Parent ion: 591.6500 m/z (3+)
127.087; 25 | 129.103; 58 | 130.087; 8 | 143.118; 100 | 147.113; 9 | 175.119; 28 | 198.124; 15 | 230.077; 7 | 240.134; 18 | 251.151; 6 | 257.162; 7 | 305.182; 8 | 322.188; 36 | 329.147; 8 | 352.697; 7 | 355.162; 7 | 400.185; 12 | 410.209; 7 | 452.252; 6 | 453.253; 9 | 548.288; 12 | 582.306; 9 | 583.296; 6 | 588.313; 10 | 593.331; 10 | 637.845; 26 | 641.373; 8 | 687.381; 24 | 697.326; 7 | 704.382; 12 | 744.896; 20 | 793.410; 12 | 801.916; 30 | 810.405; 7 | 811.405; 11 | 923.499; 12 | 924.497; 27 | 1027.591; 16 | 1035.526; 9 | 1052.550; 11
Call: [Carbamidomethyl]-LNDVVVKEDRPEFR 0.90
Calculated monoisotopic mass: 1771.9217 Da; Matched intensity: 54%; Protein: Large ribosomal subunit protein uL30 (rpmD, A0ABY6IDS8); Organism: Streptomyces peucetius; Neutral mass: 1771.928 Da; Residues the ladder does not order: V6-E8, P11-E12
Ions assigned:
a1 143.118
y2 322.188
y13^2+ 801.916
y1 175.119
y10^2+ 637.845
y11^2+ 687.381
y12^2+ 744.896
b3 400.185
y13-NH3^2+ 793.410
y4 548.288
y5 704.382
y9^2+ 588.313
internal NDV 329.147
y5^2+ 352.697
y6^2+ 410.209
a2 257.162
internal ND 230.077

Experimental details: Species: Streptomyces peucetius subsp. caesius. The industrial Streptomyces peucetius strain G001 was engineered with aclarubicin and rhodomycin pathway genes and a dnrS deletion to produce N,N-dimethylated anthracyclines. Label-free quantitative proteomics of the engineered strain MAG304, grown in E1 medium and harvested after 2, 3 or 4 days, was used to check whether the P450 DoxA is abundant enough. The sample was digested using trypsin. Precursors were fragmented using HCD; instrument: Q Exactive HF.